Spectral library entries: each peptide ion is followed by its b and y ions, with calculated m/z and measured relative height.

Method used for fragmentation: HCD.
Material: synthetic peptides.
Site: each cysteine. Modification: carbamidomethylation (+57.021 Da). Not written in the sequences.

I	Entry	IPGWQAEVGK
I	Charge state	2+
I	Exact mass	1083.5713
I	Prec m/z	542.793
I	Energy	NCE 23
Ion m/z    intensity  Ion
--------------------------------
486.251    999        y9++
874.442    100        y8
971.495    60         y9
211.144    50         b2
204.134    30         y2
303.203    30         y3
631.341    30         y6
503.282    20         y5
782.383    20         b7
881.452    20         b8
147.113    10         y1
454.245    10         b4
817.420    10         y7

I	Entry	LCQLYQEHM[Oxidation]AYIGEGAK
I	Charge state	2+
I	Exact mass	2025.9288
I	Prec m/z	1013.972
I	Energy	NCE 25
Ion m/z    intensity  Ion
--------------------------------
461.235    999        y5
1092.514   749        y10
275.171    649        y3
402.181    649        b3
1566.708   599        b12
1221.557   549        y11
1512.679   500        y13
877.414    450        y15++
957.430    450        y16++
1349.615   400        y12
1752.772   400        b14
515.265    350        b4
574.320    350        y6
955.455    350        y9
274.122    300        b2
808.420    300        y8
678.328    250        b5
756.843    250        y13++
1453.624   250        b11
737.383    200        y7
940.919    200        b16++
1072.488   200        b8
1219.523   200        b9
1290.561   200        b10
147.113    150        y1
218.150    150        y2
404.214    150        y4
935.429    150        b7
1625.763   150        y14

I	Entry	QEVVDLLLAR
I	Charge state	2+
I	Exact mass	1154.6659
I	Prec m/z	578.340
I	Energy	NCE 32
Ion m/z    intensity  Ion
--------------------------------
700.435    999        y6
799.504    732        y7
898.572    604        y8
585.408    546        y5
472.324    302        y4
258.108    244        b2
359.240    232        y3
175.119    151        y1
246.156    116        y2
357.177    116        b3
1027.615   81         y9

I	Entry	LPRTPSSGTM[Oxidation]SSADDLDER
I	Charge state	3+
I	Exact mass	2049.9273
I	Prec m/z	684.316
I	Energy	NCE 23
Ion m/z    intensity  Ion
--------------------------------
833.364    999        y7
1007.428   999        y9
522.761    856        b10++
762.326    856        y6
566.277    714        b11++
920.396    714        y8
609.793    571        b12++
645.311    571        b13++
304.162    428        y2
577.735    428        y10++
874.394    428        b17++
897.479    428        b9
647.299    285        y5
702.825    285        b14++
760.338    285        b15++
419.188    143        y3
449.243    143        b9++
532.273    143        y4
628.259    143        y11++
796.431    143        b8
1154.463   143        y10

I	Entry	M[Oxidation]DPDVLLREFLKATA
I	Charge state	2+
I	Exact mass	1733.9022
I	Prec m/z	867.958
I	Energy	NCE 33
Ion m/z    intensity  Ion
--------------------------------
736.927    999        y13++
263.070    689        b2
772.911    569        b13++
390.235    480        y4
1345.682   420        b11
1472.847   250        y13
823.435    220        b14++
475.149    210        b4
1161.699   200        y10
574.218    190        b5
1232.598   170        b10
191.103    160        y2
1048.615   160        y9
543.268    130        b9++
630.887    120        y11++
1260.767   120        y11
935.531    110        y8
503.319    100        y5
616.803    100        b10++
687.302    100        b6
1085.530   90         b9
262.140    60         y3
360.122    60         b3
673.345    60         b11++
800.386    50         b7
1375.794   50         y12
650.387    30         y6
794.441    30         y14++
956.487    30         b8
779.430    20         y7
1544.814   20         b13
1587.874   20         y14

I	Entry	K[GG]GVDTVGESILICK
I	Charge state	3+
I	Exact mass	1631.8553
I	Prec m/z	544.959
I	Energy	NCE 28
Ion m/z    intensity  Ion
--------------------------------
533.312    999        y4
615.310    919        b5
919.492    829        y8
733.428    699        y6
420.228    549        y3
714.378    539        b6
307.143    509        y2
646.396    330        y5
771.400    300        b7
987.474    200        b9
900.442    190        b8
862.470    140        y7
147.113    110        y1
494.241    110        b9++
514.262    100        b4
399.235    80         b3
323.701    50         y5++
667.355    50         y12++
1100.558   50         b10
367.217    40         y6++
450.725    40         b8++
357.693    30         b6++
386.203    30         b7++
550.783    30         b10++
695.866    30         y13++
267.159    20         y4++

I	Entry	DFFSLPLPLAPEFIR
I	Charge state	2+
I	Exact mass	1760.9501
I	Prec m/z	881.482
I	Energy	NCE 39
Ion m/z    intensity  Ion
--------------------------------
263.103    999        b2
1152.678   869        y10
942.541    480        y8
661.367    310        y5
175.119    280        y1
732.404    180        y6
410.171    170        b3
435.271    170        y3
845.488    70         y7
497.203    60         b4
288.203    50         y2
1055.625   50         y9
1265.762   30         y11
1352.794   30         y12
471.774    10         y8++

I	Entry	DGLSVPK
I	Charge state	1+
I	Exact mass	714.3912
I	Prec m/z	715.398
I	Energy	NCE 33
Ion m/z    intensity  Ion
--------------------------------
244.166    999        y2
373.172    200        b4
286.140    180        b3
147.113    80         y1
343.234    70         y3
600.372    50         y6
430.266    40         y4
173.056    20         b2
472.240    20         b5

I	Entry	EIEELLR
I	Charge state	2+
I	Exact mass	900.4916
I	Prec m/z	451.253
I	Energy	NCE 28
Ion m/z    intensity  Ion
--------------------------------
659.372    999        y5
530.330    569        y4
401.287    430        y3
288.203    400        y2
175.119    310        y1
243.134    100        b2
372.177    30         b3
772.456    30         y6
330.190    20         y5++
386.732    20         y6++

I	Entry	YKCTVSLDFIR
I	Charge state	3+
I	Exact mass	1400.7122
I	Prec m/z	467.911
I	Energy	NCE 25
Ion m/z    intensity  Ion
--------------------------------
550.298    999        y4
750.414    689        y6
435.271    350        y3
663.382    280        y5
739.344    140        b6
553.244    130        b4
652.312    100        b5
288.203    90         y2
175.119    60         y1
332.195    60         y5++
370.176    50         b6++
375.711    40         y6++
619.832    40         y10++
275.653    30         y4++
292.166    30         b2
326.660    30         b5++
484.231    30         b8++
218.139    20         y3++
277.126    20         b4++
452.196    20         b3
967.455    20         b8
426.718    10         b7++
849.483    10         y7
852.428    10         b7